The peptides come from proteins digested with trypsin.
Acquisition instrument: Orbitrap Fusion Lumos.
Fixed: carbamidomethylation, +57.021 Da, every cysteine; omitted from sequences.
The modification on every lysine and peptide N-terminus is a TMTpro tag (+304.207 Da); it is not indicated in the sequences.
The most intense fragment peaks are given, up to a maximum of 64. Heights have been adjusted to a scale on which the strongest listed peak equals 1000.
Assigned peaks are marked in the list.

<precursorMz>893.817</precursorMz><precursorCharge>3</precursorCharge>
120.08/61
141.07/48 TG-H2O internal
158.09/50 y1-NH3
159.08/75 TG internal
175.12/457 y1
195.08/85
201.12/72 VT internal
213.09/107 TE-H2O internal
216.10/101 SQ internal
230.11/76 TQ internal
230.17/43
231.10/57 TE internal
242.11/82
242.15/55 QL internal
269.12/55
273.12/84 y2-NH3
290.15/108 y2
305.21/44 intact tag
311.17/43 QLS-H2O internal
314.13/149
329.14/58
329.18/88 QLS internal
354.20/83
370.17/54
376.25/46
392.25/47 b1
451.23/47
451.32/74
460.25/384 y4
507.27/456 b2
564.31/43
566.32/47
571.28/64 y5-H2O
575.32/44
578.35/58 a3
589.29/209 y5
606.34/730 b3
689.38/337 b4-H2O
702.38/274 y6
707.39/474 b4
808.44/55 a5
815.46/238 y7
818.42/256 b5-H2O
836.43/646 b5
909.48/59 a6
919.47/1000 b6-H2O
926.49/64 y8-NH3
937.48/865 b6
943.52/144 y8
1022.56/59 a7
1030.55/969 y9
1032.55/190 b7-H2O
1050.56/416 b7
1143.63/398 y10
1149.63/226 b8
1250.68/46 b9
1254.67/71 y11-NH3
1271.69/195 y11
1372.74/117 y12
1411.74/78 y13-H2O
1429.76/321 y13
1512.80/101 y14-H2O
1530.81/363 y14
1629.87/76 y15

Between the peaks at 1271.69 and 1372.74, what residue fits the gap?
Between the peaks lies a gap of 101.05, matching threonine (T), for which the residue mass is 101.05.

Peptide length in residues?
Number of residues: 22.

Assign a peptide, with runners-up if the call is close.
{"SDVTETLVTGTQLSQLIEGLDR": "99%"}

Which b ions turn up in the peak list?
b1, b2, b3, b4, b5, b6, b7, b8 and b9.